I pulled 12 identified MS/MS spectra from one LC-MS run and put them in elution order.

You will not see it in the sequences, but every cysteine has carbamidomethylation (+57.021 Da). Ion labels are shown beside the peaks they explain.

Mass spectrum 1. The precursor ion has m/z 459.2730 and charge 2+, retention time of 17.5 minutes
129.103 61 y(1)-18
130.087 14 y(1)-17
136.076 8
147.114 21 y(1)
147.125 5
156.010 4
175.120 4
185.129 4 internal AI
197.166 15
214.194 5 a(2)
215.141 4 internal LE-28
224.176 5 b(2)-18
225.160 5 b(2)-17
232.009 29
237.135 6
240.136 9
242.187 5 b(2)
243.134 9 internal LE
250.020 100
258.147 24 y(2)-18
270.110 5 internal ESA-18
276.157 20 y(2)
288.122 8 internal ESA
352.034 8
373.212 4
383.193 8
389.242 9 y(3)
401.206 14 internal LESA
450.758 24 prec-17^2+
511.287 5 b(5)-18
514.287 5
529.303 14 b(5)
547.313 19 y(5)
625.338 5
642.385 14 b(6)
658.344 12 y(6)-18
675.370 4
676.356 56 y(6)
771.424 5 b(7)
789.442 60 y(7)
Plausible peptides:
1) KLESAIEK (prob. 99%)
Mods: none
Error: +9.3 ppm
Explained intensity: 66%
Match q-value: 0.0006

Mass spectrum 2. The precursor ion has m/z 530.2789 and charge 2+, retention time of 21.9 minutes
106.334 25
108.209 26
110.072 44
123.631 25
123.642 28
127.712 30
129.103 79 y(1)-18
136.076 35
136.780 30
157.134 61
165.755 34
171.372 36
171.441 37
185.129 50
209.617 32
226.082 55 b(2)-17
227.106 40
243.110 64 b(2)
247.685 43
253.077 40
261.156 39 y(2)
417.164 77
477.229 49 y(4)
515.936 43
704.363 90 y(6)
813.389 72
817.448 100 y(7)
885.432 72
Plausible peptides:
1) NQILNSENK (prob. 98%)
Mods: none
Error: +7.2 ppm
Explained intensity: 35%
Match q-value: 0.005

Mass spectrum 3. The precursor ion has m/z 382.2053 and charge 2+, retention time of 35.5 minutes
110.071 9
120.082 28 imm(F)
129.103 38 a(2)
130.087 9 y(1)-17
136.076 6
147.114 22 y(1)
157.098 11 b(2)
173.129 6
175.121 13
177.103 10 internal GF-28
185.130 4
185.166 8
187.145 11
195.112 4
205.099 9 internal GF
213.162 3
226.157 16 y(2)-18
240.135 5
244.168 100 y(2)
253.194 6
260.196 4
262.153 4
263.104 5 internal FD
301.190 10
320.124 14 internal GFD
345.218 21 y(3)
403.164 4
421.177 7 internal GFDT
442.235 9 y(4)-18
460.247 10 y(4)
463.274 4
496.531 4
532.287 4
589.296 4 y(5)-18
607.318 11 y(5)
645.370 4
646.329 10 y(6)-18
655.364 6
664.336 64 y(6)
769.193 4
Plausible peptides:
1) VGFDTPK (prob. 99%)
Mods: none
Error: +6.3 ppm
Explained intensity: 77%
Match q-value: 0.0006

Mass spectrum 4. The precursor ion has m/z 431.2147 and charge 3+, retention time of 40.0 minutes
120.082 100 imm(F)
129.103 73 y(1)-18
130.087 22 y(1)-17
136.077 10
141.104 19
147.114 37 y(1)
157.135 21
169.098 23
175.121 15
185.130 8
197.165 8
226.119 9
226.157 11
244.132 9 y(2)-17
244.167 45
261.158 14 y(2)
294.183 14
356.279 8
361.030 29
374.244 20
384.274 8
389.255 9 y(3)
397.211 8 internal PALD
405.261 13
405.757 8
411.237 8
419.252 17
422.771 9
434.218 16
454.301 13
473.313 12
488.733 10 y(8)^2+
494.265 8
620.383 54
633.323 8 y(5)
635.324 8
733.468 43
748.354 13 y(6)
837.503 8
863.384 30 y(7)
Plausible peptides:
1) FPALDDEDKNK (prob. 99%)
Mods: none
Error: +10.1 ppm
Explained intensity: 42%
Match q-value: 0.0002

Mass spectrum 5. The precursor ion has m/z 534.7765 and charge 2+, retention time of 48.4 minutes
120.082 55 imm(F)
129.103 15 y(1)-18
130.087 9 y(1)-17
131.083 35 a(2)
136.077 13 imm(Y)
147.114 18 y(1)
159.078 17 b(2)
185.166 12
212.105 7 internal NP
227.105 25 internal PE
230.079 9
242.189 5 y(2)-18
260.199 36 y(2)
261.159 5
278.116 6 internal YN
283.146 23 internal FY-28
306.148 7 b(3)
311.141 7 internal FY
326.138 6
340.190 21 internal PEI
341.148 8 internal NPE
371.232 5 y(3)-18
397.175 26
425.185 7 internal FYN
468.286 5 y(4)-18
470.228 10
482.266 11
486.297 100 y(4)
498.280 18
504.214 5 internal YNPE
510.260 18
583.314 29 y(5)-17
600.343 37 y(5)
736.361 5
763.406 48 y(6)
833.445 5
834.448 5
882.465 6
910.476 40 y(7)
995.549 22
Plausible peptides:
1) SAFYNPEIK (prob. 99%)
Mods: none
Error: +9.1 ppm
Explained intensity: 79%
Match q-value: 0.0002

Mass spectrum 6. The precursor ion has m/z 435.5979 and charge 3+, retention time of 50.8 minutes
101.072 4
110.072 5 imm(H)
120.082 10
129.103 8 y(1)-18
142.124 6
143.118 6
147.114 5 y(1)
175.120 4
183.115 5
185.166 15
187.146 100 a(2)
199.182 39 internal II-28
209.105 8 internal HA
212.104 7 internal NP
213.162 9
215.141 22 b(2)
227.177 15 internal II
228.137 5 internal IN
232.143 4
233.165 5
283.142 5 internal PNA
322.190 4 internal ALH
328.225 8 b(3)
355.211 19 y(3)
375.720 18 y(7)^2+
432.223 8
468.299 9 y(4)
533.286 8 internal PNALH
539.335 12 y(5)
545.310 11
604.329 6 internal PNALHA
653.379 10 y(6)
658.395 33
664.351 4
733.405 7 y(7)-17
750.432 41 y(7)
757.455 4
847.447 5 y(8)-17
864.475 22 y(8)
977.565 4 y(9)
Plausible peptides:
1) TIIINPNALHAK (prob. 99%)
Mods: none
Error: +8.1 ppm
Explained intensity: 75%
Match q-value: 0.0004

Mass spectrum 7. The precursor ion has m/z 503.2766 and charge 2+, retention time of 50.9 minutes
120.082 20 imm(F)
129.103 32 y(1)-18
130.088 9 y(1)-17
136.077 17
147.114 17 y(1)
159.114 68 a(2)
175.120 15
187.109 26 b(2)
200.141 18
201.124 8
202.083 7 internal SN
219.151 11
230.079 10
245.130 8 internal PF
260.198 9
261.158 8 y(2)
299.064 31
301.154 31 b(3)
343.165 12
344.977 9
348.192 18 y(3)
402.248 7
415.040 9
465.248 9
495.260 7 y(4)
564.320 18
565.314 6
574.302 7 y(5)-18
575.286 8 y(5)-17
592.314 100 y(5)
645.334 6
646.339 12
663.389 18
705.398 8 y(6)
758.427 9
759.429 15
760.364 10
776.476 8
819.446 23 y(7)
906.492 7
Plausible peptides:
1) SVNIPFSNK (prob. 99%)
Mods: none
Error: +9.5 ppm
Explained intensity: 59%
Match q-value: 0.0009

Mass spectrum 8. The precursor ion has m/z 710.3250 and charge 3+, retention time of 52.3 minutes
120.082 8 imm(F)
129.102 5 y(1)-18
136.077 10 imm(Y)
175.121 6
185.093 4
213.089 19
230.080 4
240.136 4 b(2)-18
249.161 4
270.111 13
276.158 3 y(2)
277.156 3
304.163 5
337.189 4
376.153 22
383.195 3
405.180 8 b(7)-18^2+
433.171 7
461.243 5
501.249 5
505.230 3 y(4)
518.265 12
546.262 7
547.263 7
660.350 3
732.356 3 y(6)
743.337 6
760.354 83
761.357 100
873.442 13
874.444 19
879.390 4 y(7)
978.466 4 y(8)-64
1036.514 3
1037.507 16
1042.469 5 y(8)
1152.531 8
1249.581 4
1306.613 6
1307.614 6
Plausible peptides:
1) EKNPNDEFIYM(ox)NLNDEK (prob. 90%)
Mods: oxidation on M11
Error: +5.3 ppm
Explained intensity: 12%
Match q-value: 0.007

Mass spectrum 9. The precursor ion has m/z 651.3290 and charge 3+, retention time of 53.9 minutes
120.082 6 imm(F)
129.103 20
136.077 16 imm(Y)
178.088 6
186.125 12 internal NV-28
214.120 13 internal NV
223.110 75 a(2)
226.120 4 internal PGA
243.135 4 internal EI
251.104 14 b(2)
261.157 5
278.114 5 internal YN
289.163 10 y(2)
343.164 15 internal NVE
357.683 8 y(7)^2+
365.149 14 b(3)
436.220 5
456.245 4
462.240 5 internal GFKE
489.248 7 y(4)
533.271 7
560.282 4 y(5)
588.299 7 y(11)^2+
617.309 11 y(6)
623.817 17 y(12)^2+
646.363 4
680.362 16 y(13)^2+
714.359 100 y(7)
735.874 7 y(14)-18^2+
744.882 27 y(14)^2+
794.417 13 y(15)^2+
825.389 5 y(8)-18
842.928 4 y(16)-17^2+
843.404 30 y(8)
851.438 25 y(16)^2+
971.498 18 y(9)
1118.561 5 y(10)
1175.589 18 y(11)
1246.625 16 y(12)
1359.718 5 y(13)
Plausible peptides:
1) SYNVEIAGFKEPGAAENR (prob. 99%)
Mods: none
Error: +11.1 ppm
Explained intensity: 91%
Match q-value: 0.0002

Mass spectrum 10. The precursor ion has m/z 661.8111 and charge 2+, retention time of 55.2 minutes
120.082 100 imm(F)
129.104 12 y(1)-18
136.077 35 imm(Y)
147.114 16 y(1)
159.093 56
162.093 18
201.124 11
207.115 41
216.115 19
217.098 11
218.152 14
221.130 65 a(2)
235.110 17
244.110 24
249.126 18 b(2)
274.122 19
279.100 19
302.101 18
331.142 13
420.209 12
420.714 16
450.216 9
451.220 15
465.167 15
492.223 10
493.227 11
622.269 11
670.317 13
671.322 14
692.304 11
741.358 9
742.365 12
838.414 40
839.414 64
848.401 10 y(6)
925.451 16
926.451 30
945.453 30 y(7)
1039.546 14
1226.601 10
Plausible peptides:
1) TFEPNNYFYK (prob. 90%)
Mods: none
Error: +7.4 ppm
Explained intensity: 32%
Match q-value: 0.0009

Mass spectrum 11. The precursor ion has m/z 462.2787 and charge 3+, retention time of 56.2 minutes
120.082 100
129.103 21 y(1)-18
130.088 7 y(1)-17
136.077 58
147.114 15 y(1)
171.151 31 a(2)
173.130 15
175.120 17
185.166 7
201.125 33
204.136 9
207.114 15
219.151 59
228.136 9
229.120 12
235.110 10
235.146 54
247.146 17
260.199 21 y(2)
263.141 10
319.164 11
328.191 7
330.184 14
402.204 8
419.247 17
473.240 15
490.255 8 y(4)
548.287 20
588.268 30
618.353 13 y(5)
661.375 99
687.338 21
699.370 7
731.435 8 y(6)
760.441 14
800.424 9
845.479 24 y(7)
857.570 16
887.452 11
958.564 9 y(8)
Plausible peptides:
1) VVDLINIKDDLK (prob. 99%)
Mods: none
Error: +12.2 ppm
Explained intensity: 18%
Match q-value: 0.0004

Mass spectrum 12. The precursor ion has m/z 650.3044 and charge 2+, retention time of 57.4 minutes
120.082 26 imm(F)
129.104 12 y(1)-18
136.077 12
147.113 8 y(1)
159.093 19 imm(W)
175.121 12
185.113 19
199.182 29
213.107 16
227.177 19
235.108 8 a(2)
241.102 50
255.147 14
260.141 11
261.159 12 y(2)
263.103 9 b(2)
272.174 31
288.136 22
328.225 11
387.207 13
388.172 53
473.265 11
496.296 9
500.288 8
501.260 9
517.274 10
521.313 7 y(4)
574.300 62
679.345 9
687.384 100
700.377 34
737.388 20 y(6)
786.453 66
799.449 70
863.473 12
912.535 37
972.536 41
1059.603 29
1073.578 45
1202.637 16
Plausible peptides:
1) FDNWSEFLNK (prob. 90%)
Mods: none
Error: +0.8 ppm
Explained intensity: 12%
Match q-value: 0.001

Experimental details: Digestion: trypsin. Instrument used: Orbitrap Fusion Lumos. Fragmentation used: HCD.